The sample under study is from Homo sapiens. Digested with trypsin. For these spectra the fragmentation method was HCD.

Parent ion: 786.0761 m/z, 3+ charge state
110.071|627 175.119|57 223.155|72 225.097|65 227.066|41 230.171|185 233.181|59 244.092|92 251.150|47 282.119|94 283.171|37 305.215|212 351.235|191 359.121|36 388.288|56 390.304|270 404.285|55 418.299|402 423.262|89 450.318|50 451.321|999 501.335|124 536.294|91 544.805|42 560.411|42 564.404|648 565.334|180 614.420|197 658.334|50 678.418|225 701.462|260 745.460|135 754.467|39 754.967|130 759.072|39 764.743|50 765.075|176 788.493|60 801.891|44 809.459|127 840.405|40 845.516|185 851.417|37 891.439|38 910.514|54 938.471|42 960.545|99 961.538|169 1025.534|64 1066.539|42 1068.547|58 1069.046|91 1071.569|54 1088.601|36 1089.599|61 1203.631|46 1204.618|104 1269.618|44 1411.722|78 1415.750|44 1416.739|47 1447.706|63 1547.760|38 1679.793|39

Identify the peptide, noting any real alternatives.
#1 [TMTpro]-IM[Oxidation]IMTDQDQDGSHIK[TMTpro] (prob. 99%)

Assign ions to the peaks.
mz,ion
110.07,Imm-H
223.16,int. HI-CO
225.10,int. SH
244.09,int. DQ
251.15,int. HI
282.12,int. GSH
305.22,whole tag
351.24,y3 2+
359.12,int. DQD
390.30,a1
418.30,b1
423.26,y5 2+
451.32,y1
501.34,b2-CH4SO
536.29,y7-NH3 2+
544.81,y7 2+
564.40,y2
565.33,b2
614.42,b3-CH4SO
678.42,b3
701.46,y3
745.46,b4-CH4SO
764.74,parent-CH4SO 3+
788.49,y4
809.46,b4
845.52,y5
910.51,b5
960.55,y6
961.54,b6-CH4SO
1025.53,b6
1071.57,y7-NH3
1088.60,y7
1089.60,b7-CH4SO
1203.63,y8
1204.62,b8-CH4SO
1447.71,b10-CH4SO
1547.76,y11

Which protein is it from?
DNA topoisomerase 2-alpha (TOP2A, P11388), residues 536 to 550 (shared; other genes: 1).

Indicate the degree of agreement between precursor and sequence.
+0.2 ppm, based on a calculated m/z of 786.0759.

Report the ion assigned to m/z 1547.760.
m/z 1547.760 is identified as y11, representing the last 11 residues (TDQDQDGSHIK), charge 1+.